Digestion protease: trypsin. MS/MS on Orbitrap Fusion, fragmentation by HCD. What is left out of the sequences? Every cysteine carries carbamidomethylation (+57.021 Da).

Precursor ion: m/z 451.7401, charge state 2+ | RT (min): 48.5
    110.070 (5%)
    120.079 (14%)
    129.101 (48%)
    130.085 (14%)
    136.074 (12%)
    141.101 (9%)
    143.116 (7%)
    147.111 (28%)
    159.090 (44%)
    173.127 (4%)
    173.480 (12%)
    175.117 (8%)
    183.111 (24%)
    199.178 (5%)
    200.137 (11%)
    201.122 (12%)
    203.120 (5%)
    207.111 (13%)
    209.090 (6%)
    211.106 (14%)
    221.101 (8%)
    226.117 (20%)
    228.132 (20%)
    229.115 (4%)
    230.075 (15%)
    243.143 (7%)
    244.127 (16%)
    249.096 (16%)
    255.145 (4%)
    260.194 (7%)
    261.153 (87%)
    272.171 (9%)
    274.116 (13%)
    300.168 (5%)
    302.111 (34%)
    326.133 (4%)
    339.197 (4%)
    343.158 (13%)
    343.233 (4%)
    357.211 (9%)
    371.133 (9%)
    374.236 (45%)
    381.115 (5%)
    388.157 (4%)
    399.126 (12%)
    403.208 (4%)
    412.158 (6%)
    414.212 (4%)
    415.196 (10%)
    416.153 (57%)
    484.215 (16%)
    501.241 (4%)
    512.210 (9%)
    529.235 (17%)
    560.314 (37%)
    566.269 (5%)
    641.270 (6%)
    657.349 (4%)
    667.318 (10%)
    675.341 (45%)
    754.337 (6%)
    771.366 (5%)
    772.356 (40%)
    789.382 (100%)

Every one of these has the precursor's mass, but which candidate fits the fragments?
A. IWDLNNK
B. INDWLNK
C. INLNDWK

B; INDWLNK. b and y ions matched: 5 for A, 9 for B and 4 for C.

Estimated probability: 99%
Ion assignments: 129.101: y1-H2O; 130.085: y1-NH3; 147.111: y1; 159.090: imm W; 200.137: a2; 211.106: b2-NH3; 228.132: b2; 230.075: int. ND; 243.143: y2-H2O; 244.127: y2-NH3; 261.153: y2; 272.171: int. WL-CO; 274.116: int. DW-CO; 300.168: int. WL; 302.111: int. DW; 326.133: b3-NH3; 343.158: b3; 357.211: y3-NH3; 374.236: y3; 414.212: int. WLN; 415.196: int. DWL; 416.153: int. NDW; 501.241: a4; 512.210: b4-NH3; 529.235: b4; 560.314: y4; 675.341: y5; 771.366: y6-H2O; 772.356: y6-NH3; 789.382: y6